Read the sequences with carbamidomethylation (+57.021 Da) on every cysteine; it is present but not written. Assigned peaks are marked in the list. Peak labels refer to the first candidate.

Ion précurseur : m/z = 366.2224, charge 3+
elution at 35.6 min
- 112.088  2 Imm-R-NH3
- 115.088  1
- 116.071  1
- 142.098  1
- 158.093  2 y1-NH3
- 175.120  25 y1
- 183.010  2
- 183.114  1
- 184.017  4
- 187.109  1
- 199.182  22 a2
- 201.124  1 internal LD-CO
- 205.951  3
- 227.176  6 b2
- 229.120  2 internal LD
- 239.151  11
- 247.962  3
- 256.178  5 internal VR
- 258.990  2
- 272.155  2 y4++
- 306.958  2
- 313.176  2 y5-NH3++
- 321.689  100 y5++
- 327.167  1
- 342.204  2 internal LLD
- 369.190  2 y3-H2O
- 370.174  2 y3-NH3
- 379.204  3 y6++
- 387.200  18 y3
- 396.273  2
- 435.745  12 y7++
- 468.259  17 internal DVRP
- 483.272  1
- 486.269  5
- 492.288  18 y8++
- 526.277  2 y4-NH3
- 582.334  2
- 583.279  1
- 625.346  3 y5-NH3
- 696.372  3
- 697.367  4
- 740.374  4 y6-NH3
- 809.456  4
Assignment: ILLDVRPDR, probability 0.99
Mass error: +4.8 ppm
Intensity explained: 82%
Bond coverage: 7 of 8
Observed mass: 1095.645 Da

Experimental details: Sampled organism(s): Homo sapiens. Proteins were digested with trypsin. Dissociation method: HCD.